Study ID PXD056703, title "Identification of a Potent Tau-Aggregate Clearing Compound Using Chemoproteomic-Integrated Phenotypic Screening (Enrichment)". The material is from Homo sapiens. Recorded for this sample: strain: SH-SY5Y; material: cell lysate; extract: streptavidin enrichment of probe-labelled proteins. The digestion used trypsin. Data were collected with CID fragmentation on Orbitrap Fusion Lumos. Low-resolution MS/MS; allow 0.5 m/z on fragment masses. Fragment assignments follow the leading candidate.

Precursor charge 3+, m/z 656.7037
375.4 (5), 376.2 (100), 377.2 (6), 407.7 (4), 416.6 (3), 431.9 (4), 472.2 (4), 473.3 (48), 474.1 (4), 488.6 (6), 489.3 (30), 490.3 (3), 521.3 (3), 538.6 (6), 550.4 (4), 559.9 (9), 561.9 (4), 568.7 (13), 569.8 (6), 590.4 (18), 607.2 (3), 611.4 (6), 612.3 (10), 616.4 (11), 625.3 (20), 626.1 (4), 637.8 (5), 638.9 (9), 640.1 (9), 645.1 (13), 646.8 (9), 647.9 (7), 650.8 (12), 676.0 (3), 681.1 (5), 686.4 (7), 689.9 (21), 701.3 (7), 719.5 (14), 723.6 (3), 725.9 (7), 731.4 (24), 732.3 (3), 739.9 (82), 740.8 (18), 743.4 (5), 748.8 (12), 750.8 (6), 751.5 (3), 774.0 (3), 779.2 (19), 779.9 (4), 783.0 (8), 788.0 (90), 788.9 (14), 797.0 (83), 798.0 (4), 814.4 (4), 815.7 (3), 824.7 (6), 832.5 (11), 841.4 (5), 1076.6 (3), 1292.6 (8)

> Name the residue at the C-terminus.
It is lysine (K).

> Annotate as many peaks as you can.
- y1+, 376.2
- b14-H2O++, 788.0
- b14++, 797.0
- y6++, 473.3
- y2+, 489.3
- b13-H2O++, 731.4
- b12++, 689.9
- b11++, 625.3
- y3+, 590.4
- y4+, 719.5
- b10++, 568.7
- p-H2O+++, 650.8
- y5+, 832.5
- b11-H2O++, 616.4
- b10-H2O++, 559.9
- y4-H2O+, 701.3
- y1+ M+1, 377.2
- y5-H2O+, 814.4
- y2+ M+1, 490.3

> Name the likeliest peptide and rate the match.
1. NEHNSILQSLLETLK(tmt) (confidence 99%)

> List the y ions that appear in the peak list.
y1, y2, y3, y4, y5 and y6.

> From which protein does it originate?
Kinesin light chain 1 (KLC1, Q07866), residues 40 to 54.

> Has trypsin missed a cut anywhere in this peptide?
No missed cleavages.